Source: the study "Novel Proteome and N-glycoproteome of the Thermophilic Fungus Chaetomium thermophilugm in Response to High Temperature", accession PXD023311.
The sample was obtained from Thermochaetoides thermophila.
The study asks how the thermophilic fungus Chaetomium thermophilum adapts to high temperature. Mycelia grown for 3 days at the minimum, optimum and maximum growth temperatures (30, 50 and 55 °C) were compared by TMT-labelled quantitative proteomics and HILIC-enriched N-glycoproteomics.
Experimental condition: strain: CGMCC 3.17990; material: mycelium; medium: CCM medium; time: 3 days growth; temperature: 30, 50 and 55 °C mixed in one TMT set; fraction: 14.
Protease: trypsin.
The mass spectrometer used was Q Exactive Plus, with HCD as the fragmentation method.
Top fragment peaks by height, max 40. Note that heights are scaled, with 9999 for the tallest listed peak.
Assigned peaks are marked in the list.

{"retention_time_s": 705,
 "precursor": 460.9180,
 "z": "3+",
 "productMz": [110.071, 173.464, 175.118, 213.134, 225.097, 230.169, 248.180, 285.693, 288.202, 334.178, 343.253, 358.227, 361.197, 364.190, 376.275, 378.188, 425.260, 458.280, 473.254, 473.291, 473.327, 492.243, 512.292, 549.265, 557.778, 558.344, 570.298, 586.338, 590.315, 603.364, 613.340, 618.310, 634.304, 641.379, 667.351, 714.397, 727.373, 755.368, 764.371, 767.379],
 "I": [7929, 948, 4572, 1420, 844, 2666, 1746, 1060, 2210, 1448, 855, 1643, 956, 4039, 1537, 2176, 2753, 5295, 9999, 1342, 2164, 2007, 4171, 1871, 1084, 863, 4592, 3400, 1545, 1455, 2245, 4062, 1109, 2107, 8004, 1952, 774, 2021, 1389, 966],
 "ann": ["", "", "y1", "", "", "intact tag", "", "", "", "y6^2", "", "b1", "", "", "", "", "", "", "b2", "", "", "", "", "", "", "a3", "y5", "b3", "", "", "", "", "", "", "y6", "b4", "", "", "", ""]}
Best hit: (+229.16)-QDLQPPSNPR - secure
Modified residues: a TMT 6/10/11-plex tag on the N-terminus
Elemental formula: C56[13C]4H98N17[15N]O19
Mass error: -2.8 ppm
Cleavages seen: 6 of 9
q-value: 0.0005
Protein match: Putative ribosomal protein (CTHT_0062380, G0SE45)
Residues: 156-165
Protein's organism: Chaetomium thermophilum
Measured neutral mass: 1379.732 Da
Probable second peptide in the scan: (+229.16)-LDC(+57.02)HIDNQTSHLR (4+, m/z 460.23): 288.202 (y2), 425.260 (y3), 458.280 (b2), 512.292 (y4), 613.340 (y5), 618.310 (b3), 755.368 (b4)